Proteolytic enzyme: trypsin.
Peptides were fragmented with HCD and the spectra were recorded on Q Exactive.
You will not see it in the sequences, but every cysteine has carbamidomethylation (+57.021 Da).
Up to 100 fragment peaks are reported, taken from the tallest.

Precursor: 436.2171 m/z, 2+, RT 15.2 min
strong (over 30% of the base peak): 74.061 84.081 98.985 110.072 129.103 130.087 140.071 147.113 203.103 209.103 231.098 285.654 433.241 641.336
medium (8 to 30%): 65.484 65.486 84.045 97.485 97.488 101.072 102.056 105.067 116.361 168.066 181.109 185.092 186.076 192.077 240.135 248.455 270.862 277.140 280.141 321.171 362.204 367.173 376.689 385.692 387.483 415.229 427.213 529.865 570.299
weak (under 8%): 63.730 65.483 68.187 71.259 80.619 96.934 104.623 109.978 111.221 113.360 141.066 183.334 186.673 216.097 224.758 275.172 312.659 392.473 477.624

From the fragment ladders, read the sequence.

The 2+ precursor at m/z 436.2171 corresponds to a neutral mass of 870.420 Da.

Here is the y series, read from the C-terminus and starting from water plus a proton (19.018):
y1 147.113: +128.095 = K
y2 275.172: +128.059 = Q
y3 362.204: +87.032 = S
y4 433.241: +71.037 = A
y5 570.299: +137.058 = H
y6 641.336: +71.037 = A
Subtract the last y ion from the whole peptide (MH+): 230.09 = a gap that could be E + T, or M + V

Together the steps give [230.09]AHASQK, with each open stretch written as its mass.

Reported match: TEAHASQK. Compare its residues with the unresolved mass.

230.09 = TE (calculated 230.090)
Its calculated mass is 870.420 Da, and the precursor gives 870.420.

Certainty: very strong, 99%
Ions assigned: 74.061 a1 | 84.045 Imm-E-H2O | 84.081 Imm-K-NH3 | 101.072 Imm-Q | 102.056 Imm-E | 110.072 Imm-H | 129.103 y1-H2O | 130.087 y1-NH3 | 147.113 y1 | 181.109 internal AH-CO | 203.103 a2 | 209.103 internal AH | 216.097 internal SQ | 231.098 b2 | 275.172 y2 | 277.140 y5-NH3 2+ | 280.141 internal AHA | 285.654 y5 2+ | 312.659 y6-NH3 2+ | 321.171 y6 2+ | 362.204 y3 | 367.173 internal AHAS | 376.689 y7-H2O 2+ | 385.692 y7 2+ | 415.229 y4-H2O | 427.213 p-H2O 2+ | 433.241 y4 | 570.299 y5 | 641.336 y6